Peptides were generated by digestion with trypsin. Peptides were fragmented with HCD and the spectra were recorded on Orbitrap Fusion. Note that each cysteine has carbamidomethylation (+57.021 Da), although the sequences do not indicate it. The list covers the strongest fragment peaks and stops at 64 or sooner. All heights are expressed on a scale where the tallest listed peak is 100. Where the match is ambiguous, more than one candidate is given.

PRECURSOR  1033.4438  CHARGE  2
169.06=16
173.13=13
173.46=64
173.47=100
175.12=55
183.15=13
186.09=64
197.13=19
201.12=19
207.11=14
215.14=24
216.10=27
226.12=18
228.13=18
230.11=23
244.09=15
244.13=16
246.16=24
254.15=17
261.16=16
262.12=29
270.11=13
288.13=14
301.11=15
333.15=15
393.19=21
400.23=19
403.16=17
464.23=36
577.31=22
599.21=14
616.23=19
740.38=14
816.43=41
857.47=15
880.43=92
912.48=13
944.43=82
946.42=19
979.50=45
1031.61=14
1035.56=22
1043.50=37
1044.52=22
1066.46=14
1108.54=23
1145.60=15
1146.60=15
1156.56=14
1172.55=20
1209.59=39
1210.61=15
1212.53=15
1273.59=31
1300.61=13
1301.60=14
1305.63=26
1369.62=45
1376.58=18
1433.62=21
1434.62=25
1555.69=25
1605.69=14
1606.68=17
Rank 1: ANFNGECTEVGM[Oxidation]YLAM[Oxidation]AR (very high, 99%)
Mods: oxidation on M12 and oxidation on M16
Elemental formula: C85H132N24O30S3
Bond coverage: 13 of 17
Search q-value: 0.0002
Ions assigned: 175.12 (y1), 246.16 (y2), 393.19 (y3), 464.23 (y4), 577.31 (y5), 740.38 (y6), 944.43 (y8), 1043.50 (y9), 1172.55 (y10), 1273.59 (y11), 1433.62 (y12), 186.09 (b2), 333.15 (b3), 400.23 (y4-CH4SO), 880.43 (y8-CH4SO), 979.50 (y9-CH4SO), 1108.54 (y10-CH4SO), 1209.59 (y11-CH4SO), 1369.62 (y12-CH4SO), 1555.69 (y14-CH4SO), 169.06 (b2-NH3), 616.23 (b6-NH3), 301.11 (NGE internal), 1434.62 (y12 13C)